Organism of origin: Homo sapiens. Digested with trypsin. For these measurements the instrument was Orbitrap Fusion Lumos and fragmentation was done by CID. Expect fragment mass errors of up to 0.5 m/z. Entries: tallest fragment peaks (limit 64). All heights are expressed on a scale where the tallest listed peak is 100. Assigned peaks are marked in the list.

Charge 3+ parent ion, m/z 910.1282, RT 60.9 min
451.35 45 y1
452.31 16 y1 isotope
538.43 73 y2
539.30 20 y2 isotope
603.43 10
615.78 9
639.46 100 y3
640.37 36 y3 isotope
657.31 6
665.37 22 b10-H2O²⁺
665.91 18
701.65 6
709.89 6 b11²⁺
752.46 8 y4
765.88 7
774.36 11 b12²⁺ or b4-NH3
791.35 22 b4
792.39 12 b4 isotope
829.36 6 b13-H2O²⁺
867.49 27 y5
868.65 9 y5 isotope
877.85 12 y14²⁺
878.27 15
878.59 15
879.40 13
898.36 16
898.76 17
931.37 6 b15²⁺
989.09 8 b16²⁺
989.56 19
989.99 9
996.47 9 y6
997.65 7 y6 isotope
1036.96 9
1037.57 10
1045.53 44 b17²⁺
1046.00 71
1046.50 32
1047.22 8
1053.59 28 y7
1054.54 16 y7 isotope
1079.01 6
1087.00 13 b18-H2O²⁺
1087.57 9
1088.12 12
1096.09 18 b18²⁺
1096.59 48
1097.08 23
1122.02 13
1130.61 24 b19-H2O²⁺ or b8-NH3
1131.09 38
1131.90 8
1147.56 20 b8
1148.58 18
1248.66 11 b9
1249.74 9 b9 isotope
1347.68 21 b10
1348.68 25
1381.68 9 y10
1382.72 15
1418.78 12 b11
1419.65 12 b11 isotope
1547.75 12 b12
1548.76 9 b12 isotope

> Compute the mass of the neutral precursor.
2727.363 Da; that is (m/z − 1.00728) times 3.

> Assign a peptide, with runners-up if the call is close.
[TMTpro]-NNEESPTATVAEQGEDITSK[TMTpro] (prob. 0.99)

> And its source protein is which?
Peptidyl-prolyl cis-trans isomerase FKBP5 (FKBP5, Q13451), residues 9 to 28.

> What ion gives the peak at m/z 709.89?
Peak m/z 709.89 -> b11²⁺: the first 11 residues (NNEESPTATVA), charge 2+.

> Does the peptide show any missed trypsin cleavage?
No missed cleavages.